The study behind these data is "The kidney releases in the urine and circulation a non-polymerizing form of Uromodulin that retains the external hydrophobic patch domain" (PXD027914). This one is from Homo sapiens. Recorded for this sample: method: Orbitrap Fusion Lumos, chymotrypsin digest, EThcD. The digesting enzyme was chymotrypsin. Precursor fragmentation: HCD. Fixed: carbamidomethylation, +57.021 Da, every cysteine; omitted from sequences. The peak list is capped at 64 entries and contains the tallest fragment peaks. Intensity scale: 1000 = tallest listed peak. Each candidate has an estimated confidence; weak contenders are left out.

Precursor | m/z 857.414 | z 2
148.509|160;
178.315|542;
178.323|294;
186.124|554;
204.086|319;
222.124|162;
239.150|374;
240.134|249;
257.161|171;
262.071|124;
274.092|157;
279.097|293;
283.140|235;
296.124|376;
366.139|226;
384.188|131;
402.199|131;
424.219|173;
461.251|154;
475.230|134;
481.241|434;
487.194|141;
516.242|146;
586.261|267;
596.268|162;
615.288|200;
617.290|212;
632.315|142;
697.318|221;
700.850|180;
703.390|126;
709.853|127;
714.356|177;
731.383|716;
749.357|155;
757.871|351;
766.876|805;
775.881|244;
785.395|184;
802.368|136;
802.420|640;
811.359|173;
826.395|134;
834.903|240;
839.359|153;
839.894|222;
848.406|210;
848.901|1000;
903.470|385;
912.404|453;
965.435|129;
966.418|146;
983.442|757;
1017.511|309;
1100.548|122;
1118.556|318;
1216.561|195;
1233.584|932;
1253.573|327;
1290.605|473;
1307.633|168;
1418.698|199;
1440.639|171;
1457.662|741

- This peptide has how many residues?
  The peptide is 16 residues long.

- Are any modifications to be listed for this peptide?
  Nope.

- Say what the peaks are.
    296.12 y2
  424.22 y3
  481.24 y4
  596.27 y5
  697.32 y6
  811.36 y7
  912.40 y8
  983.44 y9
  1253.57 y12
  1457.66 y14
  257.16 b2
  461.25 b4
  632.32 b6
  731.38 b7
  802.42 b8
  903.47 b9
  1017.51 b10
  1118.56 b11
  1233.58 b12
  1290.61 b13
  1418.70 b14
  709.85 b14^2
  766.88 b15^2
  279.10 y2-17
  965.44 y9-18
  966.42 y9-17
  1440.64 y14-17
  239.15 b2-18
  240.13 b2-17
  615.29 b6-17
  714.36 b7-17
  785.40 b8-17
  1100.55 b11-18
  1216.56 b12-17
  700.85 b14-18^2
  757.87 b15-18^2
  703.39 a7
  848.41 prec-18^2
  848.90 prec-17^2
  186.12 int(GK)
  402.20 int(TDGK)

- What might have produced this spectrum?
  KQGFGNVATNTDGKNY 99%